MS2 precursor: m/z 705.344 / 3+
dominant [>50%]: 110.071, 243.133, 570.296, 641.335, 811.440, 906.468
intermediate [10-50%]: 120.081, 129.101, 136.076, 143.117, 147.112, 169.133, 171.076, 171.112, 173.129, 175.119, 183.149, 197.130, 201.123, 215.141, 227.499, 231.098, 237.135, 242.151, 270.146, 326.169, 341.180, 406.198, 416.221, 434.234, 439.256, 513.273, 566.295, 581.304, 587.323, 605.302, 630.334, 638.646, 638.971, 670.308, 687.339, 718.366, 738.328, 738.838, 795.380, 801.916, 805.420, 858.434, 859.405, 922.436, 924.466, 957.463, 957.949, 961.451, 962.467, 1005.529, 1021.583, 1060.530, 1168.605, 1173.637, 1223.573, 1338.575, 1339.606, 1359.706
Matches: {"VTPVELHDYVQN[Deamidated]HFTSAR": "favoured, 80%", "VTPVELHDYVQ[Deamidated]NHFTSAR": "outside chance, 20%"}
Neutral mass: 2113.010 Da
Explained peaks for the leading candidate: b11 2+ at 641.335, immonium H at 110.071, a2 at 173.129, y1 at 175.119, y12 2+ at 738.328, b2 at 201.123, immonium Y at 136.076, y16 3+ at 638.646, int PVE at 326.169, y6 at 718.366, y16 2+ at 957.463, y5 at 581.304, immonium F at 120.081, y10 at 1223.573, y14 2+ at 859.405, y4 at 434.234, int PVEL at 439.256, y9 at 1060.530, y4-H2O at 416.221, y8 at 961.451

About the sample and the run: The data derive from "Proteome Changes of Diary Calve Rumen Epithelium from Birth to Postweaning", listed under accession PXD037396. The sample analysed here came from Bos taurus. The sample: strain: Holstein; material: rumen epithelium. The proteins had been digested by trypsin. Mass spectrometer Q Exactive HF, fragmentation HCD.